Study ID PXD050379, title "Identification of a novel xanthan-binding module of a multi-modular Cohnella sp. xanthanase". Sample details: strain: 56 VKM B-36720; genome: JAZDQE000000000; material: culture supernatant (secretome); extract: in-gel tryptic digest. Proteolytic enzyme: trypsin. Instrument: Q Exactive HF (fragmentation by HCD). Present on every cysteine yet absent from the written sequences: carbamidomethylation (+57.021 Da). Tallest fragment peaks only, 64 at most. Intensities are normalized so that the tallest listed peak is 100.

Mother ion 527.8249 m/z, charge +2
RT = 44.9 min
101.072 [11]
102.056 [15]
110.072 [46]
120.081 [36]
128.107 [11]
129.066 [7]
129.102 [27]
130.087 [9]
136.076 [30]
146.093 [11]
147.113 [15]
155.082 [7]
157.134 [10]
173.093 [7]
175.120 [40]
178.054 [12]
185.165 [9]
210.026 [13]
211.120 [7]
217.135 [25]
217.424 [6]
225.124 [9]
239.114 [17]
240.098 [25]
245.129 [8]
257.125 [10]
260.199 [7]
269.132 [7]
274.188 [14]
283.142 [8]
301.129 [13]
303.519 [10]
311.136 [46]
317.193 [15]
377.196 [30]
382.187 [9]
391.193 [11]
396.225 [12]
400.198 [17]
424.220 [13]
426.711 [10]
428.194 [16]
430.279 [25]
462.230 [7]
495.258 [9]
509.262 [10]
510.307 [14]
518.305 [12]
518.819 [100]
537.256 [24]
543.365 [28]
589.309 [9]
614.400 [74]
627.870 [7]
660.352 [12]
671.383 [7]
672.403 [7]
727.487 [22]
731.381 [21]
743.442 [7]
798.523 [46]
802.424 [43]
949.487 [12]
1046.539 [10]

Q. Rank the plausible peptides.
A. QQAIAIIAAR
ID confidence: confident

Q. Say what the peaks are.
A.
- y1, 175.12
- y3, 317.19
- y4, 430.28
- y5, 543.37
- y6, 614.40
- y7, 727.49
- y8, 798.52
- b2, 257.13
- b2-H2O, 239.11
- b2-NH3, 240.10
- b3-NH3, 311.14
- b4-NH3, 424.22
- b5-NH3, 495.26
- a1, 101.07
- precursor-H2O²⁺, 518.82

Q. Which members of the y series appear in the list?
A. y1, y3, y4, y5, y6, y7 and y8.

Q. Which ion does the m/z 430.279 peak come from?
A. m/z 430.279 is assigned as y4, that is, the last 4 residues (IAAR), charge 1+.